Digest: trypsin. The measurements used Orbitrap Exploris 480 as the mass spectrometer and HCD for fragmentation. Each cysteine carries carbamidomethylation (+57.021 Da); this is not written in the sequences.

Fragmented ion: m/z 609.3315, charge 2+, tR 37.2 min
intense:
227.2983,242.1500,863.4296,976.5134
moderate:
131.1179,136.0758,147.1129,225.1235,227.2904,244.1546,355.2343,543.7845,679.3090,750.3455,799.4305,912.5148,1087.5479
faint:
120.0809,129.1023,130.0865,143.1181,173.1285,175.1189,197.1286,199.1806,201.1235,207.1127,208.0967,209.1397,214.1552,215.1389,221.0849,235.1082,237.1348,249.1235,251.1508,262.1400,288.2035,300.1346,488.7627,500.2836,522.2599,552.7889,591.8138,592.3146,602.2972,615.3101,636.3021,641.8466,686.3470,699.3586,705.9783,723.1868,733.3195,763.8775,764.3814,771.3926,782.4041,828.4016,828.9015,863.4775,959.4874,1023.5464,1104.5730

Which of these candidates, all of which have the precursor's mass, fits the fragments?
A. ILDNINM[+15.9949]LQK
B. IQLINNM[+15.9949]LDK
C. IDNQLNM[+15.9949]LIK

Best fit: B
Compare the matched b and y ions: 3 for A, 12 for B and 3 for C.

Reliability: 0.99
Assignments:
- y1-H2O, 129.1023
- y1-NH3, 130.0865
- y1, 147.1129
- a2, 214.1552
- b2-NH3, 225.1235
- b2, 242.1500
- y2, 262.1400
- b3, 355.2343
- y8++, 488.7627
- y4, 522.2599
- y9-H2O++, 543.7845
- y9++, 552.7889
- y5, 636.3021
- y6-CH4SO, 686.3470
- y6-NH3, 733.3195
- y6, 750.3455
- y7-CH4SO, 799.4305
- y7, 863.4296
- y8-CH4SO, 912.5148
- y8-NH3, 959.4874
- y8, 976.5134
- y9-NH3, 1087.5479
- y9, 1104.5730